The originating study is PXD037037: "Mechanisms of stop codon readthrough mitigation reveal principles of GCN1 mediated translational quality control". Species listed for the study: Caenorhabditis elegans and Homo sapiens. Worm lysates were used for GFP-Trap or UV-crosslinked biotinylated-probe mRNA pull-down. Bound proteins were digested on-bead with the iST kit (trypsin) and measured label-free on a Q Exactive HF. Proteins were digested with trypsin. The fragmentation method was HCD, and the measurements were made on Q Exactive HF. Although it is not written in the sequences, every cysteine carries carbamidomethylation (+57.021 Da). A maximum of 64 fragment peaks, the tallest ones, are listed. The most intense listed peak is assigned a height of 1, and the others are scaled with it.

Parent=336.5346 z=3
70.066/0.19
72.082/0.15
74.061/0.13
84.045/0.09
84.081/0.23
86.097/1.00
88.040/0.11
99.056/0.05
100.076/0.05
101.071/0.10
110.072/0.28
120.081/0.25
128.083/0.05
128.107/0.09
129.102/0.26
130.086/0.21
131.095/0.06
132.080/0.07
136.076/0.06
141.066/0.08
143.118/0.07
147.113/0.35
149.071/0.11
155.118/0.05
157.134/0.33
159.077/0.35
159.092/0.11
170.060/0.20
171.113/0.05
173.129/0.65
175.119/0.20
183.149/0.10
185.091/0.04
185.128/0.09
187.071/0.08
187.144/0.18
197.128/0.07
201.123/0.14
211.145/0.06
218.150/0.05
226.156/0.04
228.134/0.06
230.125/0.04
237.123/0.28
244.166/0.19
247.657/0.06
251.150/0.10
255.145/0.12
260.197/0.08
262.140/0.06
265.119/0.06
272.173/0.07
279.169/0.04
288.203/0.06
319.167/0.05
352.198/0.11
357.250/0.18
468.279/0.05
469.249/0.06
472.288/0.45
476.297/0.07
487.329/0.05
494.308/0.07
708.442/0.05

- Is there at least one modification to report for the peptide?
  No, there is none to report.

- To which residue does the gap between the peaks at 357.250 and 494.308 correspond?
  The spacing of 137.058 matches histidine (H), whose residue mass is 137.059.

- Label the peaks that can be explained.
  {"70.066": "imm(P)", "74.061": "y1++", "84.081": "imm(K-NH3)", "86.097": "imm(L/I)", "88.040": "a1+", "110.072": "imm(H)", "129.102": "y1-H2O+", "130.086": "y1-NH3+", "147.113": "y1+", "159.077": "a2+", "187.071": "b2+", "247.657": "y4++", "260.197": "y2+", "352.198": "internal-TLH", "357.250": "y3+", "476.297": "y4-H2O+", "494.308": "y4+", "708.442": "y6+"}

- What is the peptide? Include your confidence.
  DAITLHPIK [99%]

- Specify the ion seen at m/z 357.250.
  Ion y3+ is the peak at m/z 357.250: the last 3 residues (PIK), charge 1+.

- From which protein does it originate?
  Chondroitin sulfate synthase sqv-5 (sqv-5, Q7Z1Z1, Caenorhabditis elegans), residues 295 to 303 (shared; other genes: 1).

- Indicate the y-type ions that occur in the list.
  y1, y2, y3, y4 and y6.

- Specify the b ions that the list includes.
  b2.